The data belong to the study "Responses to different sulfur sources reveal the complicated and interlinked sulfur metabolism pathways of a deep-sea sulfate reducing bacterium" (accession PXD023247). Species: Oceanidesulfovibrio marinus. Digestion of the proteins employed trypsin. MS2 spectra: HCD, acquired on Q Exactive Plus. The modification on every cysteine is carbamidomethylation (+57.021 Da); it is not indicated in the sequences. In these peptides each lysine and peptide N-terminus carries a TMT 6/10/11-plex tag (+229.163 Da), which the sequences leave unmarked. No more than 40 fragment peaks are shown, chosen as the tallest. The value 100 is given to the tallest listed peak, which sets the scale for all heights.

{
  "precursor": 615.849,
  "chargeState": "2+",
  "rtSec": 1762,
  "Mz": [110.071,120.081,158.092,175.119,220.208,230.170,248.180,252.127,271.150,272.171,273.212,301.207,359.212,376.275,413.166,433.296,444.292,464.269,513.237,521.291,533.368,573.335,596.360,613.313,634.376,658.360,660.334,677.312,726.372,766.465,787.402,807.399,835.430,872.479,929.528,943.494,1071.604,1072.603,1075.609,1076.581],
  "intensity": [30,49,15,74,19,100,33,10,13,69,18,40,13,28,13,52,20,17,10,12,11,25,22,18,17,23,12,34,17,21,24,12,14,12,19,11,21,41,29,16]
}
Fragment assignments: 158.092 [y(1)-17] | 175.119 [y(1)] | 230.170 [tag ion] | 359.212 [b(1)] | 444.292 [y(4)] | 573.335 [y(5)] | 658.360 [b(4)] | 787.402 [b(5)] | 872.479 [y(8)] | 943.494 [b(7)]
Interpretation: EALDEVGIR - near certain, 99%
Mods: only the fixed ones
Formula: C50[13C]4H92N13[15N]O18
Explained intensity: 31%
Bond coverage: 5 of 8
Measured neutral mass: 1229.683 Da